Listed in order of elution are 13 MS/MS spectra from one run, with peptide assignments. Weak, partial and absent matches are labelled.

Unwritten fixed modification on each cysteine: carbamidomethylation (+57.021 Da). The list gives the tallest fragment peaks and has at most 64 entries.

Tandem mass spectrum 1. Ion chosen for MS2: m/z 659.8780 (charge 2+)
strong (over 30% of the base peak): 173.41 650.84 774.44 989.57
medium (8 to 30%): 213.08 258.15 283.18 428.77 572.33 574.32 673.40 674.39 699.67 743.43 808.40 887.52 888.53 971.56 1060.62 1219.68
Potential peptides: no reliable match
Precursor neutral mass: 1317.741 Da
Several fragments fit a peptide of similar m/z: VGTATLTVGEQLK/2 at m/z 658.87, with 258.15 -> b3, 574.32 -> y5, 743.43 -> b8, 774.44 -> y7, 887.52 -> y8

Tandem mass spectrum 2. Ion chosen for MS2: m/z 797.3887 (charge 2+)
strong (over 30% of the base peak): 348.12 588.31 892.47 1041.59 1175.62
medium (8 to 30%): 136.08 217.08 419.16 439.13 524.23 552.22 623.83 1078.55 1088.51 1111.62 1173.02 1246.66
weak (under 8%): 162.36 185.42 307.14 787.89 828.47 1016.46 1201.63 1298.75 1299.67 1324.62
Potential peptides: unassigned
Precursor neutral mass: 1592.763 Da

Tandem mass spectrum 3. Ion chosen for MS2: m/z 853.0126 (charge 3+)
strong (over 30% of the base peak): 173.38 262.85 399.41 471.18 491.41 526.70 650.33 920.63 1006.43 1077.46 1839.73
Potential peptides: {"CVDCAMLDQCNLACADDIEQR": "60%"}
Precursor neutral mass: 2556.016 Da
Fragment annotation: 1006.43 -> y8, 1077.46 -> y9

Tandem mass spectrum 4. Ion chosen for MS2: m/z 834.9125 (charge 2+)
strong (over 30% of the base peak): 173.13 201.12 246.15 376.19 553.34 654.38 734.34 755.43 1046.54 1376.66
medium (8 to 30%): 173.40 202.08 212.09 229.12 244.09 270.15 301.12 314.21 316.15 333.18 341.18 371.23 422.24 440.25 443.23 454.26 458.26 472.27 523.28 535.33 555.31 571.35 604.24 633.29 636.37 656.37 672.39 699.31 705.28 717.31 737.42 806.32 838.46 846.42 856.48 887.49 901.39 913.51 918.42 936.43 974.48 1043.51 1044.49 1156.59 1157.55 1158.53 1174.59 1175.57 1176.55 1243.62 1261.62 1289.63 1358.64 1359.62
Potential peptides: unknown
Precursor neutral mass: 1667.810 Da

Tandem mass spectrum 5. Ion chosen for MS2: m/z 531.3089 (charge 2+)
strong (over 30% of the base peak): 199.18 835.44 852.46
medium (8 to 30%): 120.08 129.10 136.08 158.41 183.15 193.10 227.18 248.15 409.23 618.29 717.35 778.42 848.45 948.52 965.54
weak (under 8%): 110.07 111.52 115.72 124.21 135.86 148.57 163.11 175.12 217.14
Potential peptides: no reliable match
Precursor neutral mass: 1060.603 Da

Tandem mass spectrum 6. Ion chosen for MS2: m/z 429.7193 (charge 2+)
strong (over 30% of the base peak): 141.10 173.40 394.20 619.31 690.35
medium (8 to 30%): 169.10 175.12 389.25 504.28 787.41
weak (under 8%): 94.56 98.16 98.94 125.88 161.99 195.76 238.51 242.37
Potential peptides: no confident match
Precursor neutral mass: 857.424 Da

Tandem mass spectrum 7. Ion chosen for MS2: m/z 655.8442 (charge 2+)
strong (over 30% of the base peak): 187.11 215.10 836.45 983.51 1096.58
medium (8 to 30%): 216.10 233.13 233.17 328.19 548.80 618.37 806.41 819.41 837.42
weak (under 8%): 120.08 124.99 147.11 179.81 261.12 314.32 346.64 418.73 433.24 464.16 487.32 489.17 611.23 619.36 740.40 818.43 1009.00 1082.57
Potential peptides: no peptide assigned
Precursor neutral mass: 1309.674 Da

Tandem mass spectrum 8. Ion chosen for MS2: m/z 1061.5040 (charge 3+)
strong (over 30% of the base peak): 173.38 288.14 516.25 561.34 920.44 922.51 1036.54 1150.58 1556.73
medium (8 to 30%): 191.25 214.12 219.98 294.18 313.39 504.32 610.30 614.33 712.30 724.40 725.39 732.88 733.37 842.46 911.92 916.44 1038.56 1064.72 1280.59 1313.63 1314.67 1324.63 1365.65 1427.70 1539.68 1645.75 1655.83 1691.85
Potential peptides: no reliable match
Precursor neutral mass: 3181.490 Da

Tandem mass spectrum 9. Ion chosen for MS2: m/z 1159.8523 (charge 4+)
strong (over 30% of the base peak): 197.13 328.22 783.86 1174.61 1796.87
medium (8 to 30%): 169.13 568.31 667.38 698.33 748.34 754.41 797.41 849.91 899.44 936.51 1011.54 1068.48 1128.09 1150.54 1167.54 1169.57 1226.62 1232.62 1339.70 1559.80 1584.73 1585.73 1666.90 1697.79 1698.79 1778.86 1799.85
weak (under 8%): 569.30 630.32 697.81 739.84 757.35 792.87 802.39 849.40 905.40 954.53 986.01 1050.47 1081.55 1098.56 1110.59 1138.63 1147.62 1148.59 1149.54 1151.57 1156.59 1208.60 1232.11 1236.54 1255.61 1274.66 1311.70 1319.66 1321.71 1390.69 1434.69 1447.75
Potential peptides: unassigned
Precursor neutral mass: 4635.380 Da

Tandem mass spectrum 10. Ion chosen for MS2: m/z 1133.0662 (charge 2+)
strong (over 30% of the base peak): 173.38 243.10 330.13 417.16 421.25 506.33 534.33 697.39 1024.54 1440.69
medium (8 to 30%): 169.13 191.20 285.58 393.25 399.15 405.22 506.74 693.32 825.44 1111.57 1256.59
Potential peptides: no reliable match
Precursor neutral mass: 2264.118 Da

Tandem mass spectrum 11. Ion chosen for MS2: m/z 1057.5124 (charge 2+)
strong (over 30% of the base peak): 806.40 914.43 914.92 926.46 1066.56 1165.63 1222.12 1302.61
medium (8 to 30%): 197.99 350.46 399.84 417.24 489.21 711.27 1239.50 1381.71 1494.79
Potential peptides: {"DFPEMTDLVFITEQGMIK": "90%"}
Mass error: -0.4 ppm | Precursor neutral mass: 2113.010 Da | Stretches of unproven order: D1-F2, P3-M5, T6-L8, F10-I11, T12-K18
Fragment annotation: 806.40 -> y7, 926.46 -> y16++, 1066.56 -> y9, 1165.63 -> y10, 1494.79 -> y13

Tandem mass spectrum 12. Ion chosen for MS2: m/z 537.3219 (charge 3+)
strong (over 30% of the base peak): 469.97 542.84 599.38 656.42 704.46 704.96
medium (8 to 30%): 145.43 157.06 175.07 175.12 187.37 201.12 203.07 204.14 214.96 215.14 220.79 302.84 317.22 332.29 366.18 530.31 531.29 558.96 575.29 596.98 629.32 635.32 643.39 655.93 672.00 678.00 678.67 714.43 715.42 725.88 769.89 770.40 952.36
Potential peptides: {"SDPLLGLKENIILGK": "90%"}
Mass error: -0.7 ppm | Precursor neutral mass: 1608.944 Da | Stretches of unproven order: S1-D2, G6-I12, G14-K15
Fragment annotation: 175.07 -> a2, 203.07 -> b2, 204.14 -> y2, 317.22 -> y3, 469.97 -> y13+++, 542.84 -> y10++, 599.38 -> y11++, 655.93 -> y12++, 704.46 -> y13++, 704.96 -> y13++ 13C

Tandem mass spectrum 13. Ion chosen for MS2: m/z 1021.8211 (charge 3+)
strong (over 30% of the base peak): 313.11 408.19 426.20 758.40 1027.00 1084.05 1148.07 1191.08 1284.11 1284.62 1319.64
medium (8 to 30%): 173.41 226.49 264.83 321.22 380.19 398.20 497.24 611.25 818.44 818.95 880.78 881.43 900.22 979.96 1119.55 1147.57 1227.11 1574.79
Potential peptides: unidentified
Precursor neutral mass: 3062.441 Da

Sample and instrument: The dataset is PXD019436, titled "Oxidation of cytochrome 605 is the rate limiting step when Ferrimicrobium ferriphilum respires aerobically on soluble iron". Sample organism: Ferrimicrobium acidiphilum DSM 19497. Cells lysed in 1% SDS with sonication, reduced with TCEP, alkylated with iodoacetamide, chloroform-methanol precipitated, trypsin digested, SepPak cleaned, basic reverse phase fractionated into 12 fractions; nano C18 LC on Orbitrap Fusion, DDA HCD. Sample details: strain: DSM 19497; material: cells. The enzyme used for digestion was trypsin. For these measurements the instrument was Orbitrap Fusion and fragmentation was done by HCD.